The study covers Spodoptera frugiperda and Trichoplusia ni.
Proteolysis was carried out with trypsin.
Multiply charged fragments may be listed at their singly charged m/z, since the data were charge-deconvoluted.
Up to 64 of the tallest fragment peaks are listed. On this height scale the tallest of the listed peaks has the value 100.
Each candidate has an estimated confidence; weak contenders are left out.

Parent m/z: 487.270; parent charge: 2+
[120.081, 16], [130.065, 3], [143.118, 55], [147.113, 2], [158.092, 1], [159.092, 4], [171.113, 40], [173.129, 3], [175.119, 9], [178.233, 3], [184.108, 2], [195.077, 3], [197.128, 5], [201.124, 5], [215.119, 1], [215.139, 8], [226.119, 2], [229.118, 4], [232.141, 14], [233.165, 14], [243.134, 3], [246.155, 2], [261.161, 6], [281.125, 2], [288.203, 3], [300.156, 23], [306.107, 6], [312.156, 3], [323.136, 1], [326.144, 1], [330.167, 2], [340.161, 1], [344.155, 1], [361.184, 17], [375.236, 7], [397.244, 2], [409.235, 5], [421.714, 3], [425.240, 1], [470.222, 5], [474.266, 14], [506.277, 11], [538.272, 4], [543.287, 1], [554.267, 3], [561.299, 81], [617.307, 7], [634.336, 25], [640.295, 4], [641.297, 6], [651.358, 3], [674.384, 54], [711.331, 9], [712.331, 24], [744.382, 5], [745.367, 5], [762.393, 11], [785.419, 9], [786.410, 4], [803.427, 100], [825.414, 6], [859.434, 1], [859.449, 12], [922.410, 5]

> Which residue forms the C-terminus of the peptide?
That is arginine (R).

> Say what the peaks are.
803.43 y7, 561.30 y5, 143.12 a2, 674.38 y6, 171.11 b2, 300.16 b3, 361.18 y3, 232.14 y2, 474.27 y4, 175.12 y1, 785.42 y7-18, 215.14 internal EI-28, 201.12 internal IS, 229.12 internal VE, 173.13 internal IS-28, 243.13 internal EI, 312.16 internal EIS-18, 330.17 internal EIS, 158.09 y1-17, 543.29 y5-18, 344.16 y3-17

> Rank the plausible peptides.
* AVEISIEGR [0.99]

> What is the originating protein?
SFRICE_015782 (SFRICE_015782, A0A2H1WXX5, Spodoptera frugiperda), residues 680 to 688 (not unique: other genes encoding it, 2).

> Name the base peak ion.
m/z 803.427 is labelled y7, which refers to the last 7 residues (EISIEGR), charge 1+.